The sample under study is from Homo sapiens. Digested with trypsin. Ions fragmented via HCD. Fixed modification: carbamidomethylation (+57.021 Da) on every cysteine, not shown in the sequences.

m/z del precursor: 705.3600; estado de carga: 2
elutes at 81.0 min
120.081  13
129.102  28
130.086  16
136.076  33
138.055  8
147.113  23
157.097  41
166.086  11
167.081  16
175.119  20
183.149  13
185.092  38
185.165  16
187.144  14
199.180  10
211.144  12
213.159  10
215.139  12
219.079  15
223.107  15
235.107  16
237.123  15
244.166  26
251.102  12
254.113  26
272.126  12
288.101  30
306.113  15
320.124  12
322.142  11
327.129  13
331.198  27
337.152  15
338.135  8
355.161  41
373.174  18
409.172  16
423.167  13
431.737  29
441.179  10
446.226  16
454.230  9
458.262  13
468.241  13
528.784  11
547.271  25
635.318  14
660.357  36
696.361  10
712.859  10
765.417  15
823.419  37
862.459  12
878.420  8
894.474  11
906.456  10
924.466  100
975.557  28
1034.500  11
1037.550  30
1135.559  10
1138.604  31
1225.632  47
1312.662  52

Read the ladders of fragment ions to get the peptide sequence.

The precursor m/z of 705.3600 at charge 2+ translates to a neutral mass of 1408.705 Da.

Start at 19.018 (water plus a proton) and follow the y series from the C-terminus:
y1 147.113: +128.095 = K
y2 244.166: +97.053 = P
y3 331.198: +87.032 = S
y4 446.226: +115.028 = D
y5 547.271: +101.045 = T
y6 660.357: +113.086 = L/I
y7 823.419: +163.062 = Y
y8 924.466: +101.047 = T
y9 1037.550: +113.084 = L/I
y10 1138.604: +101.054 = T
y11 1225.632: +87.028 = S
y12 1312.662: +87.030 = S
Delta (MH+ - last y): 97.05 = P

b-ion series, N-terminus onward, starting at 1.007 (a proton):
b2 185.092: +184.085 = possibly P + S
b3 272.126: +87.034 = S
b4 373.174: +101.048 = T

PSSTITYLTDSPK is the matched peptide, and its calculated mass is 1408.709 Da. The masses do not tell L from I, so that choice is not read from the ladders.

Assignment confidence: very strong
Marked peaks:
129.102: y1-H2O
130.086: y1-NH3
136.076: imm Y
147.113: y1
157.097: a2
167.081: b2-H2O
185.092: b2
187.144: int(TI-CO)
215.139: int(TI)
244.166: y2
254.113: b3-H2O
272.126: b3
331.198: y3
355.161: b4-H2O
373.174: b4
446.226: y4
468.241: b5-H2O
547.271: y5
660.357: y6
696.361: precursor-H2O^2+
823.419: y7
906.456: y8-H2O
924.466: y8
1037.550: y9
1138.604: y10
1225.632: y11
1312.662: y12